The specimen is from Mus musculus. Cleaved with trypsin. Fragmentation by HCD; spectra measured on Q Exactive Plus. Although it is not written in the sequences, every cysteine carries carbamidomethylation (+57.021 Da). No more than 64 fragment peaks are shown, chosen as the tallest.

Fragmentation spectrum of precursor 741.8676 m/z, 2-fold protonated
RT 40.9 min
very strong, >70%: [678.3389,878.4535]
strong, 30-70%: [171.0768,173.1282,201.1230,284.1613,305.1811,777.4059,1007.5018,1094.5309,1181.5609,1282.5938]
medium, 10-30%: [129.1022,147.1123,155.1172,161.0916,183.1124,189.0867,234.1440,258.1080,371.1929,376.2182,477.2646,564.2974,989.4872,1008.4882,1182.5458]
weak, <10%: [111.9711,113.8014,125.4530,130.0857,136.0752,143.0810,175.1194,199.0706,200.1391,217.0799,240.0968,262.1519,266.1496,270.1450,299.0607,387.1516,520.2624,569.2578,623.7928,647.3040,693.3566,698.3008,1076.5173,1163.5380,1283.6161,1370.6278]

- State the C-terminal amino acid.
  The residue is lysine (K).

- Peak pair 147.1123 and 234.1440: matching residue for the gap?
  Here the gap is 87.0317, a match for serine (S) with its residue mass of 87.0320.

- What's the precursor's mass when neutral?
  1481.721 Da, which is the difference m/z − 1.00728 multiplied by 2.

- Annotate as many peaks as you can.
  y1	147.1123
y2	234.1440
y3	305.1811
y4	376.2182
y5	477.2646
y6	564.2974
y7	678.3389
y8	777.4059
y9	878.4535
y10	1007.5018
y11	1094.5309
y12	1181.5609
b2	201.1230
y1-H2O	129.1022
y1-NH3	130.0857
y10-H2O	989.4872
y11-H2O	1076.5173
b2-H2O	183.1124
b3-H2O	284.1613
b4-H2O	371.1929
a2	173.1282
internal AA	143.0810
internal ST-CO	161.0916
internal ST-H2O	171.0768
internal ST	189.0867
internal SE-H2O	199.0706
internal SE	217.0799

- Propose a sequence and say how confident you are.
  LSTSSETVNSTAASK, 0.99

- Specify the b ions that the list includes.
  b2.

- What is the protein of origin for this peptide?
  Neuronal tyrosine-phosphorylated phosphoinositide-3-kinase adapter 2 (Nyap2, Q8BM65), residues 151 to 165.

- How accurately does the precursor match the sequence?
  The error is -0.2 ppm, given a calculated m/z of 741.8677.

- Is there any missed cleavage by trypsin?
  Count: 0.